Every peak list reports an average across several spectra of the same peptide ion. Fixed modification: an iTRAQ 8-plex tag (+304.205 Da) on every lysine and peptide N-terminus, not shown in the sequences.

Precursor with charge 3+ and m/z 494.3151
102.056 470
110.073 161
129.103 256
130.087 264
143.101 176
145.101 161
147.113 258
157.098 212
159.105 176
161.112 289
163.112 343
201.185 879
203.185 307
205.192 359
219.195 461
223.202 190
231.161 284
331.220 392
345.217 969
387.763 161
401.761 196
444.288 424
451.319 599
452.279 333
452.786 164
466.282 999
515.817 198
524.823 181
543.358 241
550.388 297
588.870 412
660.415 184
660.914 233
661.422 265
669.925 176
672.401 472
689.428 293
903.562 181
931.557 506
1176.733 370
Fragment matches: 451.319 -> y1 | 550.388 -> y2 | 231.161 -> b1^2 | 689.428 -> b3 | 345.217 -> b3^2 | 401.761 -> b4^2 | 931.557 -> b5 | 466.282 -> b5^2 | 515.817 -> b6^2 | 661.422 -> y3-18 | 452.279 -> y5-18^2 | 543.358 -> b2-17 | 672.401 -> b3-17 | 903.562 -> a5 | 102.056 -> imm(E) | 452.786 -> y5-18^2 iso1
Possible peptides:
#1 RVEIEVK, probability 99%
Modified residues: only the fixed ones | Formula: C52[13C]14H117N17[15N]2O18 | Share of listed intensity explained: 48% | Bonds covered: 5 of 6 | Protein: Outer membrane protein A (ompA, P0A910)

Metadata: Species sampled: Escherichia coli. Fragment ions were generated by HCD.